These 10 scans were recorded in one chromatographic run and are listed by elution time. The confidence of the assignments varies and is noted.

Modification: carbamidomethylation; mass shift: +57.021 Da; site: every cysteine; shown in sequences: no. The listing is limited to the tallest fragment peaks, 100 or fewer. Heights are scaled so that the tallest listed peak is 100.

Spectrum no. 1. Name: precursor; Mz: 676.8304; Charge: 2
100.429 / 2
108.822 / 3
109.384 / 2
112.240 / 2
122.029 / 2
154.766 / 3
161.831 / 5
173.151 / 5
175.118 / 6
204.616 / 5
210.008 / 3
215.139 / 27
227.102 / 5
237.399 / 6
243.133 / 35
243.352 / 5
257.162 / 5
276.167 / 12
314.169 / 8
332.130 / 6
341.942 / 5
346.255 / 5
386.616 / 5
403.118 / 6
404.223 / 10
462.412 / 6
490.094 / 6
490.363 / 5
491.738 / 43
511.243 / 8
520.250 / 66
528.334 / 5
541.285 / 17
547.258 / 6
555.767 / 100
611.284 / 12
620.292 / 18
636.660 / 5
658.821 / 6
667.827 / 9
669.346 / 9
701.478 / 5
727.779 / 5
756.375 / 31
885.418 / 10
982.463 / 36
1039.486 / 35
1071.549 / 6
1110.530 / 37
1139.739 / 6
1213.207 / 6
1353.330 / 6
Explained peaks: y1 (175.118), y2 (276.167), y3 (404.223), y4 (541.285), y5 (669.346), y6 (756.375), y7 (885.418), y8 (982.463), y8++ (491.738), y9 (1039.486), y9++ (520.250), y10 (1110.530), y10++ (555.767), y11++ (620.292), b2 (243.133), b3 (314.169), y9-H2O++ (511.243), y10-NH3++ (547.258), y11-H2O++ (611.284), a2 (215.139), precursor-H2O++ (667.827), int. PE (227.102)
Proposed sequence: LEAGPESQHQTR
ID confidence: confident, 99%
Modified residues: none | Intensity explained: 79% | Precursor neutral mass: 1351.646 Da

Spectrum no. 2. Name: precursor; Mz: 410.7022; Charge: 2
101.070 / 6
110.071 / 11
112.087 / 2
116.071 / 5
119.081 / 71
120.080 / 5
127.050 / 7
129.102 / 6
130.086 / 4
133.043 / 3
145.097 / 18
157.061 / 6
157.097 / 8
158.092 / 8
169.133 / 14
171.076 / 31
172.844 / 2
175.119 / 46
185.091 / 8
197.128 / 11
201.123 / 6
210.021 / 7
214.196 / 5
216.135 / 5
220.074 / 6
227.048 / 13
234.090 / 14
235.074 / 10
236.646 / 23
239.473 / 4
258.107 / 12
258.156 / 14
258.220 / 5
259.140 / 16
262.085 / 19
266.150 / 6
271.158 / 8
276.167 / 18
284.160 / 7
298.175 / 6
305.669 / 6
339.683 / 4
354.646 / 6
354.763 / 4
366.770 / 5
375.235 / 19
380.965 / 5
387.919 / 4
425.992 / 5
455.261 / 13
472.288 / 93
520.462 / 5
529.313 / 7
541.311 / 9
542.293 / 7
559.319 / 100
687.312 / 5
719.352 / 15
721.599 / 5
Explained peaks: y1 (175.119), y2 (276.167), y3 (375.235), y4 (472.288), y4++ (236.646), y5 (559.319), y6 (719.352), b2 (262.085), y1-NH3 (158.092), y2-H2O (258.156), y2-NH3 (259.140), y4-NH3 (455.261), y5-H2O (541.311), y5-NH3 (542.293), y5-H2O++ (271.158), a2 (234.090), int. SP-CO (157.097), int. PV-CO (169.133), int. SP (185.091), int. PV (197.128), int. VT (201.123), int. SPV-H2O (266.150), int. SPV (284.160), int. PVT (298.175), immonium R-NH3 (112.087), immonium C(cam) (133.043)
Proposed sequence: TCSPVTR
ID confidence: confident, 99%
Modified residues: only the fixed ones | Intensity explained: 62% | Precursor neutral mass: 819.390 Da

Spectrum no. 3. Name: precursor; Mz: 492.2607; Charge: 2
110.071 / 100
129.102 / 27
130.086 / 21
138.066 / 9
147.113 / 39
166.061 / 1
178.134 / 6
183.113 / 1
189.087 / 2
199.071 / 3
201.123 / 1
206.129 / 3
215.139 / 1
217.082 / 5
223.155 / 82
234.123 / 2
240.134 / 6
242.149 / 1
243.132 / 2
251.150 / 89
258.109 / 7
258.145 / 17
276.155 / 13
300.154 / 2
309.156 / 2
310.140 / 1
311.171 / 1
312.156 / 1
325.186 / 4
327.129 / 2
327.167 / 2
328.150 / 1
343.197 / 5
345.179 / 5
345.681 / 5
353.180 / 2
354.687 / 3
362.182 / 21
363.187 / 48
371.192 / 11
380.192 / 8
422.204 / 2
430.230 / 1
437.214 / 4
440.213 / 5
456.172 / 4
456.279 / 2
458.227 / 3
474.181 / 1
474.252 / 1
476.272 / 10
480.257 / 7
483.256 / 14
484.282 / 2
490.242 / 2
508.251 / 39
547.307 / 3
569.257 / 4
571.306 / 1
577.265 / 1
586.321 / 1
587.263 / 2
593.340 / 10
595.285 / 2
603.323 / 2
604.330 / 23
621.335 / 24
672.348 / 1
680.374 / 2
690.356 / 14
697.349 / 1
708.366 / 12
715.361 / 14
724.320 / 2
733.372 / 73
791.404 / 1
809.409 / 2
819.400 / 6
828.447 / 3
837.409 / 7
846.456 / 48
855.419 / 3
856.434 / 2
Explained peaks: y1 (147.113), y2 (276.155), y3 (363.187), y4 (476.272), y5 (547.307), y6 (604.330), y7 (733.372), y8 (846.456), b2 (251.150), b3 (380.192), b4 (437.214), b5 (508.251), b6 (621.335), b6++ (311.171), b7 (708.366), b7++ (354.687), b8 (837.409), y1-H2O (129.102), y1-NH3 (130.086), y2-H2O (258.145), y3-H2O (345.179), y6-H2O (586.321), y7-H2O (715.361), y8-H2O (828.447), b3-H2O (362.182), b5-H2O (490.242), b6-H2O (603.323), b7-H2O (690.356), b7-H2O++ (345.681), b8-H2O (819.400), a2 (223.155), a5 (480.257), a6 (593.340), a7 (680.374), a8 (809.409), precursor-H2O++ (483.256), int. IS-H2O (183.113), int. SE-CO (189.087), int. SE-H2O (199.071), int. IS (201.123), int. LE-CO (215.139), int. SE (217.082), int. GAI (242.149), int. LE (243.132), int. EGA (258.109), int. LEG (300.154), int. LEGA (371.192), immonium H (110.071)
Proposed sequence: HLEGAISEK
ID confidence: confident, 99%
Modified residues: none | Intensity explained: 91% | Precursor neutral mass: 982.507 Da

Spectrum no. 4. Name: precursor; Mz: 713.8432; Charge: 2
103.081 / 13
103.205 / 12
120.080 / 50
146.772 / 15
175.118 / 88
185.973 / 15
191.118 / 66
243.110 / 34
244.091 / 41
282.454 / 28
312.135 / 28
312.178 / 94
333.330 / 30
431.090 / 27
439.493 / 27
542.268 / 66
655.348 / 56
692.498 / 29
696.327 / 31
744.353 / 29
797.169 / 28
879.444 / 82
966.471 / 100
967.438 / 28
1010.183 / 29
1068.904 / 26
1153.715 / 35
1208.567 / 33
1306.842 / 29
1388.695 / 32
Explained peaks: y1 (175.118), y2 (312.178), y4 (542.268), y5 (655.348), y7 (879.444), y8 (966.471), y10 (1208.567), a2 (191.118), int. NQ (243.110), immonium F (120.080)
Proposed sequence: AFNQSSHLTEHR
ID confidence: confident, 99%
Modified residues: none | Intensity explained: 56% | Precursor neutral mass: 1425.672 Da

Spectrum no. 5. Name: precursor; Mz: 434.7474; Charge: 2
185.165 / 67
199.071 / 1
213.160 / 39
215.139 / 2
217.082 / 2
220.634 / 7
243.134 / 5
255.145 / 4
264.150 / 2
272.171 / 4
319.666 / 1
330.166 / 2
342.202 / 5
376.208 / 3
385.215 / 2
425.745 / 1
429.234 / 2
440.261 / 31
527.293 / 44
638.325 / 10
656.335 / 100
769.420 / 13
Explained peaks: y2 (272.171), y4 (440.261), y4++ (220.634), y5 (527.293), y5++ (264.150), y6 (656.335), y7 (769.420), y7++ (385.215), b2 (213.160), b3 (342.202), b4 (429.234), y2-NH3 (255.145), y6-H2O (638.325), y6-H2O++ (319.666), y7-H2O++ (376.208), a2 (185.165), precursor-H2O++ (425.745), int. ES-H2O (199.071), int. LE-CO (215.139), int. ES (217.082), int. LE (243.134), int. LES (330.166)
Proposed sequence: VLESPAPR
ID confidence: confident, 99%
Modified residues: none | Intensity explained: 100% | Precursor neutral mass: 867.480 Da

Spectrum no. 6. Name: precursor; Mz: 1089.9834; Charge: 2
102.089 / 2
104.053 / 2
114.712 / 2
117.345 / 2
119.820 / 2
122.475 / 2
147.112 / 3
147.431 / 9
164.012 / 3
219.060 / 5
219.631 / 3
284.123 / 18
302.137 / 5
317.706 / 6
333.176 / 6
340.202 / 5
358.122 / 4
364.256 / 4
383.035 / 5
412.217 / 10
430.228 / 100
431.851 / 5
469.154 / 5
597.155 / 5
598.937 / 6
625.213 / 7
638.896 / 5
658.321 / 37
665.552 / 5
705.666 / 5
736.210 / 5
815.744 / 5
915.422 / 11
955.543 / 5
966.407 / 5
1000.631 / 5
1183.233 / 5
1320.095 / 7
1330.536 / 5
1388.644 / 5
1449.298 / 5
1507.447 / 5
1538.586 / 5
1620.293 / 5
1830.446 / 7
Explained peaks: y1 (147.112), y3 (333.176), y4 (430.228), y6 (658.321), y9 (915.422), y14 (1388.644), y4-H2O (412.217), int. PGE (284.123), immonium M (104.053)
Proposed sequence: MGGGSNSSLSLDSAGAEPMPGEK
ID confidence: probable, 90%
Modified residues: none | Intensity explained: 53% | Precursor neutral mass: 2177.952 Da

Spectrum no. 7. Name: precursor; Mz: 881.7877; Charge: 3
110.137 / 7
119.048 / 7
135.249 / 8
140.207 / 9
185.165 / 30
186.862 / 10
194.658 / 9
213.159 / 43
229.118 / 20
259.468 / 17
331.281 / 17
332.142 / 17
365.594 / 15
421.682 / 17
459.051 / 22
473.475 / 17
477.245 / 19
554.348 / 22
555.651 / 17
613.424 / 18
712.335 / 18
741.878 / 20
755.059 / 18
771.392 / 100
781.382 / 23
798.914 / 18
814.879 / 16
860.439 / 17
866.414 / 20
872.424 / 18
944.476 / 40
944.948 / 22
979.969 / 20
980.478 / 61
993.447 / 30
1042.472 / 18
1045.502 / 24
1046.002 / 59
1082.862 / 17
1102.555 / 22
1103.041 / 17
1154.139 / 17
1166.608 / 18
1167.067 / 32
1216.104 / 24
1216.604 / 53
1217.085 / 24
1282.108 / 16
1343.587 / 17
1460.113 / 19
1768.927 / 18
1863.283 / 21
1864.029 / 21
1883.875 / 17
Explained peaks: y16++ (944.476), y17++ (979.969), y18++ (1045.502), y21++ (1216.104), b2 (213.159), b5 (554.348), a2 (185.165), y18++ isotope (1046.002), y21++ isotope (1216.604)
Proposed sequence: VIVELMAYENPNPECQSAIKPLK
ID confidence: possible, 60%
Other contenders: something unlisted (possible, 40%)
Precursor neutral mass: 2642.341 Da

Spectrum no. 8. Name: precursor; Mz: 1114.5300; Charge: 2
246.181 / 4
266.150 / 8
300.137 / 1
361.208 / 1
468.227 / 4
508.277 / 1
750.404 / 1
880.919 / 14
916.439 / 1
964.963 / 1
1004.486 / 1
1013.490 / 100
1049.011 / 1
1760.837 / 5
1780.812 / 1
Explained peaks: y2 (246.181), y3 (361.208), y4 (508.277), y6 (750.404), y18 (1760.837), y18++ (880.919), y19++ (916.439), y20++ (964.963), y21++ (1013.490), y22++ (1049.011), b3 (300.137), b5 (468.227), y21-H2O++ (1004.486), int. APP (266.150)
Proposed sequence: MAPPAPGPASGGSGEVDELFDVK
ID confidence: probable, 90%
Modified residues: none | Intensity explained: 99% | Precursor neutral mass: 2227.045 Da

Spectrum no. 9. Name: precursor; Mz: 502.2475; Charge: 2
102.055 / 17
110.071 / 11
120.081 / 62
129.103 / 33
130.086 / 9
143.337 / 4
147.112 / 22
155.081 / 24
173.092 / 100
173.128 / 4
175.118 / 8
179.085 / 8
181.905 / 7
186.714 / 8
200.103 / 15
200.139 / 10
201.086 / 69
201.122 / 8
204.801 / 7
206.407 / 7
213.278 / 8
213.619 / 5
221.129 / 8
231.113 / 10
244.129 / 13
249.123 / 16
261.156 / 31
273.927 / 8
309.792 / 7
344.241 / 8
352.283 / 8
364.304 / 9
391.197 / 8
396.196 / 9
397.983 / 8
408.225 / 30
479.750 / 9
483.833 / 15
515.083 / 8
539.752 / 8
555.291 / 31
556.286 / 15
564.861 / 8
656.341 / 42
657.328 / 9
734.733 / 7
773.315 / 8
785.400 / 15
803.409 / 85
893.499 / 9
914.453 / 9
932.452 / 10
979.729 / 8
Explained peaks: y1 (147.112), y2 (261.156), b2 (201.122), y1-H2O (129.103), y1-NH3 (130.086), y2-NH3 (244.129), a2 (173.128), immonium H (110.071)
Proposed sequence: VTYQNHNK
ID confidence: probable, 90%
Modified residues: none | Intensity explained: 14% | Precursor neutral mass: 1002.480 Da

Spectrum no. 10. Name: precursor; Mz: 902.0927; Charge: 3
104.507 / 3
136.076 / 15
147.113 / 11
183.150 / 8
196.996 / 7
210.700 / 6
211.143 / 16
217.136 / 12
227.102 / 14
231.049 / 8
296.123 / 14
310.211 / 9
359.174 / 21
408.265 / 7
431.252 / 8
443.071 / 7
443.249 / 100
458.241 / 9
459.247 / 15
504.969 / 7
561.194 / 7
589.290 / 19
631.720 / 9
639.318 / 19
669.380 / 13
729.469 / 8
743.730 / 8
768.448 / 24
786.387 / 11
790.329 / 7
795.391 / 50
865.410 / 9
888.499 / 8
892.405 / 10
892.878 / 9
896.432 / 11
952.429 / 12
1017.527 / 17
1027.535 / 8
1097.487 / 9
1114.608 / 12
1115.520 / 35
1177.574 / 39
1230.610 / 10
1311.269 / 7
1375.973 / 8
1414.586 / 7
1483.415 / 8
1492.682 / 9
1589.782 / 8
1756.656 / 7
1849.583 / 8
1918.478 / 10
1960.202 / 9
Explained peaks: y1 (147.113), y8 (888.499), y9 (1017.527), y10 (1177.574), y10++ (589.290), y14 (1589.782), y14++ (795.391), b6 (639.318), b8 (865.410), b9 (952.429), b10 (1115.520), y14-H2O++ (786.387), b10-H2O (1097.487), precursor-NH3+++ (896.432), immonium Y (136.076)
Proposed sequence: MPEPLAPESYPESVCEEDVTLALK
ID confidence: probable, 90%
Modified residues: only the fixed ones | Intensity explained: 37% | Precursor neutral mass: 2703.256 Da

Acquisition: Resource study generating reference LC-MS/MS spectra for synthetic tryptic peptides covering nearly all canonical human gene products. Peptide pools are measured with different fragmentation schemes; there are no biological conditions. Sample conditions: run type: standard. Fragmentation technique: HCD. The peptides are synthetic standards.